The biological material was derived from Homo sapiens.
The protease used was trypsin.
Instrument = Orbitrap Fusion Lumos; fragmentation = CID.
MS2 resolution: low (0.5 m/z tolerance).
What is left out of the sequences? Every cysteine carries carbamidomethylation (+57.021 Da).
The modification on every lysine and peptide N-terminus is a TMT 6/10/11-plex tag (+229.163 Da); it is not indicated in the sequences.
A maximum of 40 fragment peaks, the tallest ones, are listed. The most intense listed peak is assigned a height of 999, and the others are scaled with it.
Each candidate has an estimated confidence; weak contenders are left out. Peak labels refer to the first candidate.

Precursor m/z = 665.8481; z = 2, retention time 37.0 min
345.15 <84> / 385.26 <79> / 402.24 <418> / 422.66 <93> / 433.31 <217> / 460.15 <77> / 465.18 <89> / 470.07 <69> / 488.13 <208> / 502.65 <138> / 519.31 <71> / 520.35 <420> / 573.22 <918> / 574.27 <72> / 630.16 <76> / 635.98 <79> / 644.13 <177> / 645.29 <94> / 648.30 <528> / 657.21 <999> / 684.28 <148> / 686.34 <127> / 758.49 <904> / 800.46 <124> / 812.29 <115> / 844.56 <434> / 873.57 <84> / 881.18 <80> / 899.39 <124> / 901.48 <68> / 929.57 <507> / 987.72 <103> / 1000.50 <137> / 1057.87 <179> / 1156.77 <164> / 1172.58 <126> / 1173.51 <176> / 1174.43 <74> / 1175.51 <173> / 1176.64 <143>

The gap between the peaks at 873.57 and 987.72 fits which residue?
Between the peaks lies a gap of 114.15, matching asparagine (N), for which the residue mass is 114.04.

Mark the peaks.
402.24 is y4, 758.49 is y7, 873.57 is y8, 987.72 is y9, 573.22 is b3, 686.34 is b4, 800.46 is b5, 929.57 is b6, 1000.50 is b7, 1156.77 is b9, 385.26 is y4-NH3, 901.48 is a6, 657.21 is p-H2O++, 574.27 is b3 M+1

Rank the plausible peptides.
1. NNDINEAGVR: 99%

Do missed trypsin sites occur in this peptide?
Missed cleavages: none.

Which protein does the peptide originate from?
Ribonuclease inhibitor (RNH1, P13489), residues 179 to 188.

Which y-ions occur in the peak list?
y4, y7, y8 and y9.

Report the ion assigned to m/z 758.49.
m/z 758.49: y7, the last 7 residues (INEAGVR), charge 1+.